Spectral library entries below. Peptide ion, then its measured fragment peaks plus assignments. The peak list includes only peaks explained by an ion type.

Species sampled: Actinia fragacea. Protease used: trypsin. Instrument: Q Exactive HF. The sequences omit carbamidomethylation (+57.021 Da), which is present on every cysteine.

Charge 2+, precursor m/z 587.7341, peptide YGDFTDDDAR
120.081	12	imm. F
136.075	100	imm. Y
175.118	23	y1+
193.097	8	a2+
221.092	9	b2+
229.129	3	y2-NH3+
246.155	30	y2+
318.109	3	b3-H2O+
336.118	17	b3+
361.181	4	y3+
476.208	7	y4+
591.236	9	y5+
692.284	18	y6+
839.353	14	y7+
954.376	11	y8+
1011.397	21	y9+
Estimated confidence: confident, 99%

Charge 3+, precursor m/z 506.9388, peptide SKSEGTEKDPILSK
102.055	5	imm. E
129.102	100	y1-H2O+
130.086	8	y1-NH3+
147.112	20	y1+
198.123	5	b2-H2O+
199.107	5	b2-NH3+
216.134	15	b2+
234.144	20	y2+
279.186	4	y5++
326.170	4	internal DPI
347.228	14	y3+
477.926	5	y13+++
481.723	6	b9++
500.934	3	precursor-H2O+++
544.303	6	y10++
557.363	28	y5+
643.333	4	b12++
652.339	28	y12++
672.390	11	y6+
800.483	3	y7+
1087.598	3	y10+
Estimated confidence: confident, 99%